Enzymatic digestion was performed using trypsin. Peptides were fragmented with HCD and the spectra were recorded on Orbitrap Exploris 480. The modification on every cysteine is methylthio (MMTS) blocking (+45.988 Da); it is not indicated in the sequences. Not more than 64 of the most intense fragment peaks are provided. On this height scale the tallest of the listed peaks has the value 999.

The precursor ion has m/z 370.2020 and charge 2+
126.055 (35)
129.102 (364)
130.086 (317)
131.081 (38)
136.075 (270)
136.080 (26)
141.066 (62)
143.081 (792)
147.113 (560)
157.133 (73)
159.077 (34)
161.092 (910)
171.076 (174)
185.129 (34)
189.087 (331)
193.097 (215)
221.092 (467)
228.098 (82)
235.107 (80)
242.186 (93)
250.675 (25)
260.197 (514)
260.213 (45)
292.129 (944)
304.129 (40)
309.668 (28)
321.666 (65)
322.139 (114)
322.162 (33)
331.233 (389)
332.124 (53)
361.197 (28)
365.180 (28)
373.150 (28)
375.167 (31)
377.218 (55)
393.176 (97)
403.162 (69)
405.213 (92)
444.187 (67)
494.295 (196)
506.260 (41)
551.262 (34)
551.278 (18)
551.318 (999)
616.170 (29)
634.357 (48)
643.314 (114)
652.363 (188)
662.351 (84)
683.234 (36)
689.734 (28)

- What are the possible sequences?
  STGYALK
Confidence: very strong

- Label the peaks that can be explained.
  [(129.102, "y1-H2O"), (130.086, "y1-NH3"), (131.081, "TG-CO internal"), (136.075, "Y immonium"), (141.066, "TG-H2O internal"), (147.113, "y1"), (157.133, "AL-CO internal"), (159.077, "TG internal"), (161.092, "a2"), (171.076, "b2-H2O"), (185.129, "AL internal"), (189.087, "b2"), (193.097, "GY-CO internal"), (221.092, "GY internal"), (228.098, "b3-H2O"), (235.107, "YA internal"), (242.186, "y2-H2O"), (260.197, "y2"), (292.129, "GYA internal"), (304.129, "TGY-H2O internal"), (322.139, "TGY internal"), (331.233, "y3"), (361.197, "precursor-H2O^2"), (393.176, "TGYA internal"), (405.213, "GYAL internal"), (494.295, "y4"), (551.318, "y5"), (634.357, "y6-H2O"), (652.363, "y6")]

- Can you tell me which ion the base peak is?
  Identity of m/z 551.318: y5 - the last 5 residues (GYALK), charge 1+.

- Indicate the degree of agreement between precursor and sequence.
  That is an error of -2.4 ppm, since the calculated m/z is 370.2029.

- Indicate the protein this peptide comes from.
  Water stress and hypersensitive response domain-containing protein (AXG93_4689s1100, A0A176WL85), residues 271 to 277; number of other genes with the same peptide: 1.

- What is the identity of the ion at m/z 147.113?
  mz=147.113; ion=y1; description=the last residue (K), charge 1+